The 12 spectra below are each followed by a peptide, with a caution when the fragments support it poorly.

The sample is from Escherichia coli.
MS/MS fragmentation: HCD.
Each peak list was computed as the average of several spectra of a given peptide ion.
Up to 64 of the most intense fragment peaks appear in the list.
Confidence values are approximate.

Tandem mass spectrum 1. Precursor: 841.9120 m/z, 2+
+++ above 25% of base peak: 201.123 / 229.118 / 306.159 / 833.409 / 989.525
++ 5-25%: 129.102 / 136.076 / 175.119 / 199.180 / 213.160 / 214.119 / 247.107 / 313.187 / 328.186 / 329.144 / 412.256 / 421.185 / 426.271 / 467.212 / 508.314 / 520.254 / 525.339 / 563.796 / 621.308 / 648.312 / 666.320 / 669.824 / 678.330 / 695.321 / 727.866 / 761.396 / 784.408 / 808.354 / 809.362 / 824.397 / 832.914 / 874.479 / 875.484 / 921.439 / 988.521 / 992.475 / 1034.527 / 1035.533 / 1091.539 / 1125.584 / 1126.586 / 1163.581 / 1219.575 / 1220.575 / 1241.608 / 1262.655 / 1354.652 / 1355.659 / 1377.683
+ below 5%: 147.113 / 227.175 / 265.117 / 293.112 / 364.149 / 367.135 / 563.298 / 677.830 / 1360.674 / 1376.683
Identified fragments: 175.119 -> y1, 306.159 -> y2, 421.185 -> y3, 520.254 -> y4, 648.312 -> y5, 761.396 -> y6, 874.479 -> y7, 989.525 -> y8, 1126.586 -> y9, 563.796 -> y9++, 1241.608 -> y10, 621.308 -> y10++, 1355.659 -> y11, 678.330 -> y11++, 727.866 -> y12++, 784.408 -> y13++, 229.118 -> b2, 328.186 -> b3, 809.362 -> b7, 1035.533 -> b9, 1163.581 -> b10, 1262.655 -> b11, 1377.683 -> b12, 669.824 -> y11-NH3++, 1360.674 -> b12-NH3, 201.123 -> a2, 832.914 -> precursor-H2O++, 833.409 -> precursor-NH3++, 199.180 -> II-CO internal, 213.160 -> LV internal, 214.119 -> VN internal, 227.175 -> II internal, 329.144 -> VND internal, 367.135 -> NDH internal
Leading candidate: DLVNDHN(+0.98)IIQVDMR
ID confidence: likely
Also possible: DLVN(+0.98)DHNIIQVDMR (long shot)
The doubt is over which residue is modified.

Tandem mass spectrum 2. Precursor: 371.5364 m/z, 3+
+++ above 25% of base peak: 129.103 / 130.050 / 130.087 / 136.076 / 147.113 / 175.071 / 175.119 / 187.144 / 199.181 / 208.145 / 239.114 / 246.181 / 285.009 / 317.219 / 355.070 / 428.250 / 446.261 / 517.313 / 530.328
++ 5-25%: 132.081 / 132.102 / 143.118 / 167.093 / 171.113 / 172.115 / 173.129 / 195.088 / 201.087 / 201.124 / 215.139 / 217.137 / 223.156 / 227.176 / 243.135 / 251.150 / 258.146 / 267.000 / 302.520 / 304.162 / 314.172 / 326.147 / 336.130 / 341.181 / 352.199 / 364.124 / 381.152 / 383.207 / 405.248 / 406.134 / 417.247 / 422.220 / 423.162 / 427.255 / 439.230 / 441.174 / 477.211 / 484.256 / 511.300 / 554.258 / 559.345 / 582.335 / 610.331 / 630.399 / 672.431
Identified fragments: 147.113 -> y1, 246.181 -> y2, 317.219 -> y3, 446.261 -> y4, 559.345 -> y5, 672.431 -> y6, 405.248 -> y7++, 441.174 -> b4, 554.258 -> b5, 129.103 -> y1-H2O, 130.087 -> y1-NH3, 428.250 -> y4-H2O, 423.162 -> b4-H2O, 175.071 -> a2, 314.172 -> IEA internal, 326.147 -> STH internal, 352.199 -> THI internal, 427.255 -> IIEA internal, 439.230 -> STHI internal
Leading candidate: DSTHIIEAVK
ID confidence: near certain
Elemental formula: C48H81N13O17
Matched intensity: 40%

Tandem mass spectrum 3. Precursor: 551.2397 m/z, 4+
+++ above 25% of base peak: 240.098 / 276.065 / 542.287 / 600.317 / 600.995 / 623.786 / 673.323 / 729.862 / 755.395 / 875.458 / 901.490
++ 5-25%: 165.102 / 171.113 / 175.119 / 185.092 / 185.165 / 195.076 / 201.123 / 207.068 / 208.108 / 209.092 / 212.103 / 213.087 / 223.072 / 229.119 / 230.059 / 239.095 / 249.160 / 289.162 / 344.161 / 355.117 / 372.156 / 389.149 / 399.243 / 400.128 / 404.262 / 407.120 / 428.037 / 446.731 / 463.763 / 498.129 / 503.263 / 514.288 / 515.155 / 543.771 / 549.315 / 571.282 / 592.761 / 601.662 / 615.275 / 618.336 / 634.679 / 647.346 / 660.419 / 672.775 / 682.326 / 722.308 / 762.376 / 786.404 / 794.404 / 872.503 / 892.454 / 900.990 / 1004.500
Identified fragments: 175.119 -> y1, 289.162 -> y2, 549.315 -> y4, 592.761 -> y9++, 672.775 -> y10++, 722.308 -> y11++, 618.336 -> y5-H2O, 240.098 -> b2-H2O, 400.128 -> b3-H2O, 515.155 -> b4-H2O
Leading candidate: EQC(+57.02)DLLVC(+57.02)GHHH(+79.97)SFINR
ID confidence: very likely
Elemental formula: C89H137N30O30PS2
Matched intensity: 13%

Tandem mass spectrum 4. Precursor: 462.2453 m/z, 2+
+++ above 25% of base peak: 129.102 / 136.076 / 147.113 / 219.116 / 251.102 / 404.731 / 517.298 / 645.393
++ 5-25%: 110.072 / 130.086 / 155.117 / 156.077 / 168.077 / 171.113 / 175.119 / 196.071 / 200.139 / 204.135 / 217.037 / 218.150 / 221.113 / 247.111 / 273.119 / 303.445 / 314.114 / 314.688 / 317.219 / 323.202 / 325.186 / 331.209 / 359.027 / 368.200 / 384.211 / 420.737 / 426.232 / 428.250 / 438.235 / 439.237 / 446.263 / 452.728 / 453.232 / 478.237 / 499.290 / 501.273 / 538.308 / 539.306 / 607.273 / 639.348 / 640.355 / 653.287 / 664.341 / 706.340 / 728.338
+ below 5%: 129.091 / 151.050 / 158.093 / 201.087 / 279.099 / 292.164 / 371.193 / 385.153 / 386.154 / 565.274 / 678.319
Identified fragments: 147.113 -> y1, 218.150 -> y2, 317.219 -> y3, 446.263 -> y4, 517.298 -> y5, 645.393 -> y6, 323.202 -> y6++, 404.731 -> y7++, 279.099 -> b2, 478.237 -> b4, 607.273 -> b5, 706.340 -> b6, 129.102 -> y1-H2O, 130.086 -> y1-NH3, 200.139 -> y2-H2O, 428.250 -> y4-H2O, 499.290 -> y5-H2O, 314.688 -> y6-NH3++, 251.102 -> a2, 453.232 -> precursor-H2O++, 171.113 -> VA internal, 201.087 -> AE internal, 292.164 -> YK internal, 371.193 -> AEVA internal, 136.076 -> Y immonium
Leading candidate: DYKAEVAK
ID confidence: near certain
Elemental formula: C41H66N10O14
Matched intensity: 62%

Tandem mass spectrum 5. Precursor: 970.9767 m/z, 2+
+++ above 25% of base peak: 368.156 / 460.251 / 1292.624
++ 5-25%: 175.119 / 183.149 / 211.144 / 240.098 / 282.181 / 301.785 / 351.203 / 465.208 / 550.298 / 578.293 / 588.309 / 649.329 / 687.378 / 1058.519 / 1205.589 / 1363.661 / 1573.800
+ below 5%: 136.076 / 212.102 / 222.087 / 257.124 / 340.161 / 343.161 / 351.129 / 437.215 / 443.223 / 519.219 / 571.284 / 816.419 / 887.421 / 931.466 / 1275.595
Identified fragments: 175.119 -> y1, 460.251 -> y4, 588.309 -> y5, 687.378 -> y6, 816.419 -> y7, 1058.519 -> y9, 1205.589 -> y10, 1292.624 -> y11, 1363.661 -> y12, 1573.800 -> y14, 240.098 -> b2, 368.156 -> b3, 465.208 -> b4, 578.293 -> b5, 649.329 -> b6, 443.223 -> y4-NH3, 571.284 -> y5-NH3, 1275.595 -> y11-NH3, 222.087 -> b2-H2O, 351.129 -> b3-NH3, 212.102 -> a2, 340.161 -> a3, 437.215 -> a4, 550.298 -> a5, 183.149 -> PL-CO internal, 211.144 -> PL internal, 257.124 -> QQ internal, 282.181 -> PLA internal, 343.161 -> NEV internal, 519.219 -> FQNE internal
Leading candidate: E(-18.01)QQPLASFQNEVQPSTR
ID confidence: near certain
Elemental formula: C83H129N25O29
Matched intensity: 92%

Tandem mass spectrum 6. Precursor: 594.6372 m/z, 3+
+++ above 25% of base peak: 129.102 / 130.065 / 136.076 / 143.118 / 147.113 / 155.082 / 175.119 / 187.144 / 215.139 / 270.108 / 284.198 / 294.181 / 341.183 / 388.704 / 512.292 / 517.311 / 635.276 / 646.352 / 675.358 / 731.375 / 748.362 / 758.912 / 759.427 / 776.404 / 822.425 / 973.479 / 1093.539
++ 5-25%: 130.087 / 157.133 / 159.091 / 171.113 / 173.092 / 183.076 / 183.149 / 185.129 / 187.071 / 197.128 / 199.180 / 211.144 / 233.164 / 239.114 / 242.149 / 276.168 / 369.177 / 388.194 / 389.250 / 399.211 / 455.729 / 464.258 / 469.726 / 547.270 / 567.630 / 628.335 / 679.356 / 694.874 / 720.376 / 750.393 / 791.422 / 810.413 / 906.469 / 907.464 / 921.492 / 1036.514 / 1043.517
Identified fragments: 147.113 -> y1, 731.375 -> y7, 183.076 -> b2, 388.194 -> b7++, 469.726 -> b8++, 129.102 -> y1-H2O, 130.087 -> y1-NH3, 791.422 -> y14-H2O++, 155.082 -> a2, 136.076 -> Y immonium
Leading candidate: E(-18.01)AHALRDYLPDAFGPK
ID confidence: very likely
Elemental formula: C82H120N22O23
Matched intensity: 19%

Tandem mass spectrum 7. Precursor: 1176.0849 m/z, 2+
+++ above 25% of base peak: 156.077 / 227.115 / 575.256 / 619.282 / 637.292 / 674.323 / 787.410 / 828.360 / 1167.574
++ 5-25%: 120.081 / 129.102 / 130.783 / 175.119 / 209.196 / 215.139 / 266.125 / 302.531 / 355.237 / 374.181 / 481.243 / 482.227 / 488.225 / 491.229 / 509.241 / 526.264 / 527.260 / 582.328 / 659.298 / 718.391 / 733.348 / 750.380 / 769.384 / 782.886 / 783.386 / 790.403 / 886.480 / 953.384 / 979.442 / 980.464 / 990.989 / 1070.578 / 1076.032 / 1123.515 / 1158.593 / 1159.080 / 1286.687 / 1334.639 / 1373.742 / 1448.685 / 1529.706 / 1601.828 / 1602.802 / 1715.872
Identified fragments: 156.077 -> y1, 227.115 -> y2, 374.181 -> y3, 488.225 -> y4, 575.256 -> y5, 674.323 -> y6, 787.410 -> y7, 886.480 -> y8, 1070.578 -> y10, 509.241 -> b4, 637.292 -> b5, 750.380 -> b6, 979.442 -> b8, 1123.515 -> b10, 733.348 -> b14++, 782.886 -> b15++, 769.384 -> y7-H2O, 491.229 -> b4-H2O, 619.282 -> b5-H2O, 1448.685 -> b14-NH3, 215.139 -> a2, 481.243 -> a4, 1167.574 -> precursor-NH3++, 266.125 -> HQ internal, 120.081 -> F immonium, 783.386 -> b15++ 13C
Leading candidate: ELEHQLNDSGASAIVIVSNFAH
ID confidence: near certain
Elemental formula: C102H159N29O35
Matched intensity: 63%

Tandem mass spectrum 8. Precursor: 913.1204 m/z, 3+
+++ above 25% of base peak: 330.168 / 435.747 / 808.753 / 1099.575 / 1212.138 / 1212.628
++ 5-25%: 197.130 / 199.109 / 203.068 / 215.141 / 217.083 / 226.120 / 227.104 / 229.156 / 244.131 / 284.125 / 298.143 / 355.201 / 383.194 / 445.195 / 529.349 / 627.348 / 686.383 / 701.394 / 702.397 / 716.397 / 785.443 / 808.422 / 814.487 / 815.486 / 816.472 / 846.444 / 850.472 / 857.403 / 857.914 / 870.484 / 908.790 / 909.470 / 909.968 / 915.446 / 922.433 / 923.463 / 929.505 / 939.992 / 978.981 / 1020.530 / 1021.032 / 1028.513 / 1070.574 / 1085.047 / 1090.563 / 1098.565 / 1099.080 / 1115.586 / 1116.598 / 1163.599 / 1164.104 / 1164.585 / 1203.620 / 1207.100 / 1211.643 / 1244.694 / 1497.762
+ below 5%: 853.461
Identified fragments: 529.349 -> y5, 701.394 -> y7, 814.487 -> y8, 929.505 -> y9, 1115.586 -> y10, 686.383 -> y12++, 1020.530 -> y17++, 1098.565 -> y19++, 1211.643 -> y21++, 203.068 -> b2, 627.348 -> y6-NH3, 298.143 -> b3-H2O, 815.486 -> y8 13C, 1021.032 -> y17++ 13C, 1212.138 -> y21++ 13C
Leading candidate: DSLPEGVYN(+0.98)DQFKKWDLGDIIGAR
ID confidence: very likely
Elemental formula: C123H185N31O40
Matched intensity: 19%

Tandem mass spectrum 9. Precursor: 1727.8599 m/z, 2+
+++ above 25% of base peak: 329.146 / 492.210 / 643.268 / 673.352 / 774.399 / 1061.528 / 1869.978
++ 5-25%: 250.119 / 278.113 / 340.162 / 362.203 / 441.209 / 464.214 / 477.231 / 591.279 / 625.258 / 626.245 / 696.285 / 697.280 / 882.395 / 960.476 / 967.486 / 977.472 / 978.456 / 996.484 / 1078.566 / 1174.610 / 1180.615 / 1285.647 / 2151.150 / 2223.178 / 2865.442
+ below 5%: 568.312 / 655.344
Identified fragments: 362.203 -> y3, 477.231 -> y4, 673.352 -> y6, 774.399 -> y7, 960.476 -> y8, 1061.528 -> y9, 1174.610 -> y10, 1869.978 -> y17, 2151.150 -> y20, 329.146 -> b3, 492.210 -> b4, 591.279 -> b5, 655.344 -> y6-H2O, 1285.647 -> y11-NH3, 464.214 -> a4, 250.119 -> NY-CO internal, 278.113 -> NY internal, 340.162 -> PQN internal, 441.209 -> PQNT internal, 568.312 -> PSAALQ internal, 643.268 -> PQNTSD internal
Leading candidate: DVNYVPQNTSDAPAIPSAALQQLTWTPVDQSK
ID confidence: very likely
Elemental formula: C152H236N40O52
Matched intensity: 80%

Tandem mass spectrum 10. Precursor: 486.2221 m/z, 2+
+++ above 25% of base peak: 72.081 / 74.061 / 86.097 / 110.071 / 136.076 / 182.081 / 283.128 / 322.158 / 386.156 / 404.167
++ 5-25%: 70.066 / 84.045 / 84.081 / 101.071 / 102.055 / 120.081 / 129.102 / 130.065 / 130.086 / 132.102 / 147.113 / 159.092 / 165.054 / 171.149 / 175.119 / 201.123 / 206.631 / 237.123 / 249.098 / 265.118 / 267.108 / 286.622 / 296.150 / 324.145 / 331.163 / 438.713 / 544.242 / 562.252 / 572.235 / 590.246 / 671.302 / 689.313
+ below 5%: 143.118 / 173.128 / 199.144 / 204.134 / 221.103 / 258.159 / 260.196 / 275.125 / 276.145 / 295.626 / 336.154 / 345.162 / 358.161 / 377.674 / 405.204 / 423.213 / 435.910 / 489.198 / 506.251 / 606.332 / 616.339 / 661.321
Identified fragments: 182.081 -> y1, 283.128 -> y2, 267.108 -> b2, 404.167 -> b3, 590.246 -> b4, 295.626 -> b4++, 689.313 -> b5, 345.162 -> b5++, 265.118 -> y2-H2O, 249.098 -> b2-H2O, 386.156 -> b3-H2O, 572.235 -> b4-H2O, 286.622 -> b4-H2O++, 671.302 -> b5-H2O, 336.154 -> b5-H2O++, 102.055 -> a1, 562.252 -> a4, 661.321 -> a5, 173.128 -> VT-CO internal, 201.123 -> VT internal, 275.125 -> HH internal, 296.150 -> HW-CO internal, 324.145 -> HW internal, 423.213 -> HWV internal, 72.081 -> V immonium, 74.061 -> T immonium, 84.045 -> E-H2O immonium, 110.071 -> H immonium, 136.076 -> Y immonium, 159.092 -> W immonium
Leading candidate: EHHWVTY
ID confidence: near certain
Elemental formula: C46H58N12O12
Matched intensity: 62%

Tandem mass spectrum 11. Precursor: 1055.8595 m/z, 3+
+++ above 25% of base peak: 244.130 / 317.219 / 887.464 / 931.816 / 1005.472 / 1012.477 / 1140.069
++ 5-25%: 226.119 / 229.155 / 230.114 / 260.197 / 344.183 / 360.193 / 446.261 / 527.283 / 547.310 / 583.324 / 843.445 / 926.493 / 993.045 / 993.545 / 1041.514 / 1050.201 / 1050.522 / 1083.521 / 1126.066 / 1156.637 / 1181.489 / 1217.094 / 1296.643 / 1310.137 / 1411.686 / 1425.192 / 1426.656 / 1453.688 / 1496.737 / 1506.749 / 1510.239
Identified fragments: 260.197 -> y2, 317.219 -> y3, 446.261 -> y4, 547.310 -> y5, 887.464 -> y8, 1156.637 -> y11, 993.045 -> y18++, 1181.489 -> b10, 1005.472 -> b17++, 1083.521 -> b19++, 1140.069 -> b20++, 1217.094 -> b22++, 1310.137 -> b23++, 1425.192 -> b25++, 1453.688 -> b26++, 1510.239 -> b27++, 993.545 -> y18++ 13C
Leading candidate: E(-18.01)FDNSYTRGEPLSFRLDGVIPGWTEGLK
ID confidence: very likely
Elemental formula: C144H213N37O44
Matched intensity: 46%

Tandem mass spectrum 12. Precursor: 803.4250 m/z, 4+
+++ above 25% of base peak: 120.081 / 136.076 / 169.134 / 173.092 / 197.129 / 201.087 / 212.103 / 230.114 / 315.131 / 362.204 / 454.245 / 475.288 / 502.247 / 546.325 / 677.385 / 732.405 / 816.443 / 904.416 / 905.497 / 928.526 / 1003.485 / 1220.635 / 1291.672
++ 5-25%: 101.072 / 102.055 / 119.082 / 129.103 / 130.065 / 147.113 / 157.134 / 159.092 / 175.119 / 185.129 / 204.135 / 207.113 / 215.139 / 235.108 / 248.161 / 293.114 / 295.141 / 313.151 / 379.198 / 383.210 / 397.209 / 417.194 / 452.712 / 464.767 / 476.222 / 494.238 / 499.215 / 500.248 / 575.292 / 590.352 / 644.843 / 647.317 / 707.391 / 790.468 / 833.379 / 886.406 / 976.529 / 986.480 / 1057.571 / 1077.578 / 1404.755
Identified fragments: 147.113 -> y1, 248.161 -> y2, 590.352 -> y5, 677.385 -> y6, 790.468 -> y7, 905.497 -> y8, 976.529 -> y9, 1077.578 -> y10, 201.087 -> b2, 129.103 -> y1-H2O, 397.209 -> b4-H2O, 986.480 -> b9-H2O, 102.055 -> a1, 173.092 -> a2, 362.204 -> LTF internal, 417.194 -> DLST internal, 494.238 -> PAHST internal, 101.072 -> Q immonium, 120.081 -> F immonium
Leading candidate: EALTFDDVLLVPAHSTVLPN(+0.98)TADLSTQLTK
ID confidence: very likely
Elemental formula: C143H232N34O49
Matched intensity: 29%